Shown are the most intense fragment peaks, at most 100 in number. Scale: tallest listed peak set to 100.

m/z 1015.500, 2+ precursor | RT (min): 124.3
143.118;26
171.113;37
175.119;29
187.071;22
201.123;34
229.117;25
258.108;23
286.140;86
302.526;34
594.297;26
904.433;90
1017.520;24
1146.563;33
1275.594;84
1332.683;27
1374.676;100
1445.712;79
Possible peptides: {"GIDIDAAVEEIYFGQFSR": "confident"}
Calculated mass: 2028.9793 Da
Share of listed intensity explained: 92%
Bonds covered: 10 of 17
Annotated peaks: 175.119 y1, 594.297 y5, 904.433 y7, 1017.520 y8, 1146.563 y9, 1275.594 y10, 1374.676 y11, 1445.712 y12, 171.113 b2, 286.140 b3, 143.118 a2, 187.071 DA internal, 201.123 ID-CO internal, 229.117 ID internal, 258.108 DAA internal

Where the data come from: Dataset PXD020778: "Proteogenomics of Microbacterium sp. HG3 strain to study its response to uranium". The origin of the sample is Microbacterium sp. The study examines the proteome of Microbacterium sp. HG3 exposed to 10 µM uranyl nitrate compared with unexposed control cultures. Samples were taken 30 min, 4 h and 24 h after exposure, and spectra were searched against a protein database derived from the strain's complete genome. Experimental condition: strain: HG3. Digestion protease: trypsin. Instrument | Q Exactive HF.